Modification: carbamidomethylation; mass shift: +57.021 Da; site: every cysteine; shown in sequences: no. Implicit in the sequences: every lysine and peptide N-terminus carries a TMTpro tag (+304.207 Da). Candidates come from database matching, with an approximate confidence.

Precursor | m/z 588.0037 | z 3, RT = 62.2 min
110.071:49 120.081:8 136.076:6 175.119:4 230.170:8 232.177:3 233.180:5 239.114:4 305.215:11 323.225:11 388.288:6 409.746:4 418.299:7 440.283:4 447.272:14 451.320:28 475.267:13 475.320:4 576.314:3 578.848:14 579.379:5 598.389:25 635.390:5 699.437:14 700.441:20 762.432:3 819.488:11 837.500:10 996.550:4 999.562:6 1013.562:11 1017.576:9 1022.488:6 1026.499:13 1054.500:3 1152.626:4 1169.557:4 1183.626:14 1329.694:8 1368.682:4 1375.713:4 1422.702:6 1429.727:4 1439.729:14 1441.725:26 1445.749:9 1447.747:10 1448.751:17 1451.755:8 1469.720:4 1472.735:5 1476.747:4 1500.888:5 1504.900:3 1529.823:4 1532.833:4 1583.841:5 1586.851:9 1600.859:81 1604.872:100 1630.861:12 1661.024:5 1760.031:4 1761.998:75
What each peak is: none
Proposed peptide: unassigned
Measured neutral mass: 1760.989 Da

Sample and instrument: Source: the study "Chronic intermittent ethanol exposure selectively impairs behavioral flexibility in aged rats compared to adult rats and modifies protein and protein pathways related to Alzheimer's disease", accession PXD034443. Biological source: Rattus norvegicus. Recorded for this sample: material: hippocampus; time: aged (70 weeks old at start); tmt mix: ethanol gavage and water gavage rats; fraction: 8. The enzyme used for digestion was trypsin. Instrument | Q Exactive HF.